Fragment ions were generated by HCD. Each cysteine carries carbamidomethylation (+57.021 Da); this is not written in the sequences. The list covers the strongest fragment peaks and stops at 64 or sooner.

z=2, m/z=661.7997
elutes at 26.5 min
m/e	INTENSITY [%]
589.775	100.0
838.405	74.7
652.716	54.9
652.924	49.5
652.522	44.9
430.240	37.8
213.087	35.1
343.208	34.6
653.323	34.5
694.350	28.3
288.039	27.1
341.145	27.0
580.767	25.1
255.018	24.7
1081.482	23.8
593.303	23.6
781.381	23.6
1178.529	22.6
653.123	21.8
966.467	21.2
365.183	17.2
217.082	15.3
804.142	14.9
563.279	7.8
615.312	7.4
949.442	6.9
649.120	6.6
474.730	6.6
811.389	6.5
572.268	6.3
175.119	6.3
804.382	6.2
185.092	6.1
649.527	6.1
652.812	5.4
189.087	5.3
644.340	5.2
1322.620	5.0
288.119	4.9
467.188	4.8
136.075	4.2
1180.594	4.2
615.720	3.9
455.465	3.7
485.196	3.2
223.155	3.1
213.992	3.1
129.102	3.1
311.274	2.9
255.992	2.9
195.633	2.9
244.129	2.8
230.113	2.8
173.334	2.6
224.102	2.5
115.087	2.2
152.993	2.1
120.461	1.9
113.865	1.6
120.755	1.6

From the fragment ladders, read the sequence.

The neutral mass is 1321.585 Da for the 2+ precursor at m/z 661.7997.

From a start of water plus a proton (19.018), the y ions read from the C-terminal end:
y1 175.119: +156.101 = R
y3 343.208: +168.089 = a gap that fits A + P (order open)
y4 430.240: +87.032 = S
y5 593.303: +163.063 = Y
y6 694.350: +101.047 = T
y7 781.381: +87.031 = S
y8 838.405: +57.024 = G
y9 966.467: +128.062 = Q
y10 1081.482: +115.015 = D
y11 1178.529: +97.047 = P
From the last y ion up to MH+: 144.06 = a gap that fits G + S (order open)

Putting the steps together: [gap 144.06]PDQGSTYS[gap 168.089]R. This is not a full sequence.

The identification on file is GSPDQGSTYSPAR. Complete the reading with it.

144.06 = GS (calculated 144.053)
168.089 = PA (calculated 168.090)
Peptide mass: 1321.590 Da (calculated).

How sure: 0.99
Assignments: {"589.78": "y11++", "838.41": "y8", "430.24": "y4", "213.09": "PD internal", "343.21": "y3", "694.35": "y6", "341.15": "PDQ internal", "580.77": "y11-H2O++", "1081.48": "y10", "593.30": "y5", "781.38": "y7", "1178.53": "y11", "966.47": "y9", "949.44": "y9-NH3", "474.73": "y9-H2O++", "175.12": "y1", "185.09": "SP internal", "189.09": "ST internal", "467.19": "b5-H2O", "136.08": "Y immonium", "485.20": "b5", "224.10": "b3-H2O"}